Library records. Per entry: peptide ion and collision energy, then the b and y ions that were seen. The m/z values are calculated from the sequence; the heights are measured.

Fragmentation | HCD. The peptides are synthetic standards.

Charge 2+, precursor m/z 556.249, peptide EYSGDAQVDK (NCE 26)
(147.113,10) (y1)
(262.140,30) (y2)
(293.113,13) (b2)
(361.208,21) (y3)
(380.145,1) (b3)
(410.196,39) (y8^2)
(489.267,14) (y4)
(491.727,5) (y9^2)
(560.304,35) (y5)
(675.331,26) (y6)
(732.352,50) (y7)
(819.384,100) (y8)
(982.448,2) (y9)

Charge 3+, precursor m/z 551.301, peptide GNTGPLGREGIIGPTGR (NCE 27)
(172.072,18) (b2)
(175.119,2) (y1)
(215.624,12) (y4^2)
(244.135,5) (y5^2)
(273.119,10) (b3)
(300.677,13) (y6^2)
(330.141,4) (b4)
(333.188,2) (y3)
(430.241,27) (y4)
(470.236,2) (b10^2)
(487.262,66) (y5)
(526.778,4) (b11^2)
(528.301,2) (y10^2)
(540.278,2) (b6)
(556.812,36) (y11^2)
(583.320,2) (b12^2)
(600.346,32) (y6)
(611.831,1) (b13^2)
(613.354,8) (y12^2)
(661.881,100) (y13^2)
(690.391,96) (y14^2)
(713.430,1) (y7)
(740.915,45) (y15^2)
(770.452,1) (y8)
(939.464,3) (b10)
(1052.548,11) (b11)

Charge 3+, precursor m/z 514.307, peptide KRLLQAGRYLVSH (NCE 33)
(156.077,100) (y1)
(243.109,23) (y2)
(285.203,2) (b2)
(342.177,2) (y3)
(462.299,9) (b8^2)
(543.830,5) (b9^2)
(600.372,20) (b10^2)
(618.325,1) (y5)
(628.859,2) (y11^2)
(649.906,25) (b11^2)
(693.422,30) (b12^2)

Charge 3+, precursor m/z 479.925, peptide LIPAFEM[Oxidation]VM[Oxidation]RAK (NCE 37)
(147.113,43) (y1)
(218.150,17) (y2)
(227.175,100) (b2)
(261.147,3) (y4^2)
(310.681,7) (y5^2)
(374.251,57) (y3)
(384.199,16) (y6^2)
(448.720,24) (y7^2)
(521.286,66) (y4)
(522.254,59) (y8^2)
(557.773,55) (y9^2)
(606.299,52) (y10^2)
(620.355,62) (y5)
(646.331,3) (b11^2)
(767.390,36) (y6)
(896.433,33) (y7)
(1043.501,21) (y8)
(1114.538,14) (y9)

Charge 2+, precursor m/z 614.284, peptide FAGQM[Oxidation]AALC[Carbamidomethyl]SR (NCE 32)
(175.119,11) (y1)
(219.113,41) (b2)
(262.151,15) (y2)
(276.134,4) (b3)
(404.193,10) (b4)
(412.691,12) (y7^2)
(422.182,44) (y3)
(476.721,6) (y8^2)
(505.231,6) (y9^2)
(535.266,54) (y4)
(540.750,10) (y10^2)
(551.228,7) (b5)
(606.303,73) (y5)
(677.340,100) (y6)
(824.375,66) (y7)
(952.434,9) (y8)
(1009.455,35) (y9)
(1080.492,9) (y10)

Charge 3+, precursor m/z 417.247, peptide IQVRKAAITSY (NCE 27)
(182.081,100) (y1)
(242.150,21) (b2)
(269.113,25) (y2)
(341.218,2) (b3)
(384.248,4) (b7^2)
(440.790,4) (b8^2)
(491.314,4) (b9^2)
(497.319,1) (b4)
(504.795,2) (y9^2)
(534.830,14) (b10^2)
(568.825,4) (y10^2)
(696.452,2) (b6)
(767.489,5) (b7)
(880.573,1) (b8)

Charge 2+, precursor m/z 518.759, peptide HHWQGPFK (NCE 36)
(147.113,61) (y1)
(275.125,100) (b2)
(294.181,21) (y2)
(323.646,24) (b5^2)
(372.172,8) (b6^2)
(391.234,19) (y3)
(448.255,78) (y4)
(450.230,31) (y7^2)
(461.204,8) (b3)
(576.314,25) (y5)
(646.284,42) (b5)
(762.393,90) (y6)
(899.452,35) (y7)

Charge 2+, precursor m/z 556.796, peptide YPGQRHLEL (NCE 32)
(132.102,3) (y1)
(261.123,5) (b2)
(261.145,2) (y2)
(318.145,1) (b3)
(370.185,9) (b6^2)
(374.229,1) (y3)
(426.727,17) (b7^2)
(475.264,100) (y8^2)
(491.249,26) (b8^2)
(511.287,2) (y4)
(602.305,4) (b5)
(667.389,6) (y5)
(739.363,18) (b6)
(795.447,5) (y6)
(852.469,54) (y7)
(949.521,30) (y8)
(981.490,2) (b8)

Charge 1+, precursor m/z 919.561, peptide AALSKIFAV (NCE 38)
(143.081,37) (b2)
(189.123,5) (y2)
(256.166,100) (b3)
(336.192,5) (y3)
(343.198,94) (b4)
(471.293,29) (b5)
(577.371,5) (y5)
(584.377,86) (b6)
(731.445,15) (b7)

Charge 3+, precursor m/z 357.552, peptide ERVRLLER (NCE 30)
(175.119,59) (y1)
(271.164,36) (b4^2)
(286.151,16) (b2)
(304.162,51) (y2)
(327.706,7) (b5^2)
(343.719,39) (y5^2)
(384.248,19) (b6^2)
(393.253,100) (y6^2)
(417.246,63) (y3)
(448.769,38) (b7^2)
(471.304,17) (y7^2)
(530.330,40) (y4)

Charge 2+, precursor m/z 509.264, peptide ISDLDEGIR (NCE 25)
(175.119,4) (y1)
(201.123,35) (b2)
(316.150,18) (b3)
(345.224,7) (y3)
(409.206,1) (y7^2)
(429.234,4) (b4)
(452.722,3) (y8^2)
(474.267,13) (y4)
(544.261,3) (b5)
(589.294,34) (y5)
(702.378,22) (y6)
(817.405,81) (y7)
(904.437,100) (y8)

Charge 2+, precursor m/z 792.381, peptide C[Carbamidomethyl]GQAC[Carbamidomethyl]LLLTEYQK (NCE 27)
(147.113,13) (y1)
(218.059,20) (b2)
(275.171,14) (y2)
(346.118,100) (b3)
(417.155,48) (b4)
(438.235,32) (y3)
(567.277,32) (y4)
(577.186,15) (b5)
(584.308,2) (y9^2)
(668.325,80) (y5)
(683.855,6) (y11^2)
(690.270,20) (b6)
(712.366,5) (y12^2)
(781.409,82) (y6)
(803.354,24) (b7)
(894.493,70) (y7)
(916.438,13) (b8)
(1007.577,49) (y8)
(1017.486,4) (b9)
(1146.528,3) (b10)
(1167.608,80) (y9)
(1238.645,78) (y10)
(1309.592,2) (b11)
(1366.703,9) (y11)
(1423.725,5) (y12)
(1437.650,2) (b12)